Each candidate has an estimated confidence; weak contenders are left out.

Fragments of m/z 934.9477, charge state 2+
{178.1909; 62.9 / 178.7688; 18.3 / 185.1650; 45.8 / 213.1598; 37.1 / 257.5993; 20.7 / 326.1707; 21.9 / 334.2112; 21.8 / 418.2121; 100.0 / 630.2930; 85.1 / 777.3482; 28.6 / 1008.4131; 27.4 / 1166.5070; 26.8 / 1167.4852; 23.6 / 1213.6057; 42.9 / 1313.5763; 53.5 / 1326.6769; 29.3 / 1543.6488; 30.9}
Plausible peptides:
1) IVITEFGTC[Carbamidomethyl]AFPDPC[Propionamide]K, probability 0.75
Precursor neutral mass: 1867.881 Da
Interpreted peaks:
m/z 418.2121: y3
m/z 630.2930: y5
m/z 777.3482: y6
m/z 1008.4131: y8
m/z 1166.5070: y10
m/z 1313.5763: y11
m/z 1543.6488: y13
m/z 213.1598: b2
m/z 185.1650: a2

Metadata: The specimen is from Homo sapiens. Experimental condition: material: retinal pigment epithelium, organelle-enriched fraction; clinical group: no AMD (Minnesota Grading System stage 1). Proteins were proteolysed with trypsin. The measurements were made on Orbitrap Fusion Lumos.